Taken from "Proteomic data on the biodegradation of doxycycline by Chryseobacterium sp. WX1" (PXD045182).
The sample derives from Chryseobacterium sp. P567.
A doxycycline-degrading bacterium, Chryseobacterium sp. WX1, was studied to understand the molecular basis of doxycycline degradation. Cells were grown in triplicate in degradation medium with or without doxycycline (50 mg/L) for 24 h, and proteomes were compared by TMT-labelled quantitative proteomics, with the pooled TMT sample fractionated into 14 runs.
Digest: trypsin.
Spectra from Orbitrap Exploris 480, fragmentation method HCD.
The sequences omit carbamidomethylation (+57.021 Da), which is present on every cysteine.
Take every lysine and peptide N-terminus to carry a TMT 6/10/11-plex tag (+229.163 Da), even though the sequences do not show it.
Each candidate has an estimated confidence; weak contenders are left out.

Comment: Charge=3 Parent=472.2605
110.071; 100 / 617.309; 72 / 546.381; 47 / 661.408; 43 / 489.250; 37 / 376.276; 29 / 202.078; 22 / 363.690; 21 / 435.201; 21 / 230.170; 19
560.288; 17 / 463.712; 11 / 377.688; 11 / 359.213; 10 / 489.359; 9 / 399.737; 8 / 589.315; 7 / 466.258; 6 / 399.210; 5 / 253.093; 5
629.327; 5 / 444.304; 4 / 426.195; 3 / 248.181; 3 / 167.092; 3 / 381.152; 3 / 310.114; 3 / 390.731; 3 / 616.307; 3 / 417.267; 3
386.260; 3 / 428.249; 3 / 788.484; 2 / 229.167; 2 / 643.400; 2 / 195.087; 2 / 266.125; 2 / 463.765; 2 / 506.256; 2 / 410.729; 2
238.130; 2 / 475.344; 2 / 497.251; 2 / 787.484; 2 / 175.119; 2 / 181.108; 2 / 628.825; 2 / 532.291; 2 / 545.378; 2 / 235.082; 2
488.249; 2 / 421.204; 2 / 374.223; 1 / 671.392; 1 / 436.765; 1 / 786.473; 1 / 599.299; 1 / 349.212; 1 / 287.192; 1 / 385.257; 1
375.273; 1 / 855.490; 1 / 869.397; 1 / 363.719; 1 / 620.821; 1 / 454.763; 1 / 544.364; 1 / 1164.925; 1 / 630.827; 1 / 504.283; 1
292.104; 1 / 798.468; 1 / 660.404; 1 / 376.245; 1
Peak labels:
- y1, 376.276
- y2, 489.359
- y3, 546.381
- y4, 661.408
- y5, 798.468
- y5 2+, 399.737
- y6, 855.490
- y6 2+, 428.249
- y7 2+, 463.765
- b1, 287.192
- b2, 374.223
- b3, 489.250
- b4, 560.288
- b5, 617.309
- b6 2+, 377.688
- b7, 869.397
- b7 2+, 435.201
- b8 2+, 463.712
- y4-H2O, 643.400
- b5-H2O, 599.299
- b7-H2O 2+, 426.195
- a4, 532.291
- a5, 589.315
- precursor-H2O 3+, 466.258
- int. GH-CO, 167.092
- int. GH, 195.087
- int. HN[Deamidated], 253.093
- int. AGH, 266.125
- int. GHN[Deamidated], 310.114
- int. DAGH, 381.152
- immonium H, 110.071
- tag ion, 230.170
Interpretation: GSDAGHN[Deamidated]GLK [99%]
Modifications: deamidation on N7
Calculated monoisotopic mass: 1413.7618 Da
Bond coverage: 9 of 9
Stretches of unproven order: none